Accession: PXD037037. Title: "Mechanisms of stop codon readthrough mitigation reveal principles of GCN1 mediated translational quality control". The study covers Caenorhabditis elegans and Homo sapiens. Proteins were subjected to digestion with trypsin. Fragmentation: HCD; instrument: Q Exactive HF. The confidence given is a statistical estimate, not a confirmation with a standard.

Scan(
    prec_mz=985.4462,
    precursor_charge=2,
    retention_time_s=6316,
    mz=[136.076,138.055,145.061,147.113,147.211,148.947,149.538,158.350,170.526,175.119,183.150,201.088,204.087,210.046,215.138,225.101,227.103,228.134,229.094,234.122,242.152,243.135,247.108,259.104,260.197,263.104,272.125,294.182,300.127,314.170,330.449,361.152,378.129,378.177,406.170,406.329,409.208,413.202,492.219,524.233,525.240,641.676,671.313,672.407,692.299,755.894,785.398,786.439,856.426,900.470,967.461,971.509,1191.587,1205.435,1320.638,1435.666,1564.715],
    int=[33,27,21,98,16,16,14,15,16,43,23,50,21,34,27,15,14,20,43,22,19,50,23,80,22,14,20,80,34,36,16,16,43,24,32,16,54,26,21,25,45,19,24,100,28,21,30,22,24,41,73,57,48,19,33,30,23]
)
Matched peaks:
y1 +K	147.113
y2 +I	260.197
y7	786.439
y8 +N	900.470
y9 +A	971.509
y11 +GY	1191.587
y12 +E	1320.638
y13 +D	1435.666
y14 +E	1564.715
b2 +SG	145.061
b3 +N	259.104
b4 +F	406.170
a4	378.177
internal ANN	300.127
internal PSDL	413.202
imm(Y)	136.076
What it could be:
  SGNFEDEGYANNPSDLIK, 0.99
Modified residues: none
Chemical formula: C84H124N22O33
Calculated monoisotopic mass: 1968.8701 Da
Precursor mass error: +3.9 ppm
Intensity explained: 34%
Bonds covered: 11 of 17
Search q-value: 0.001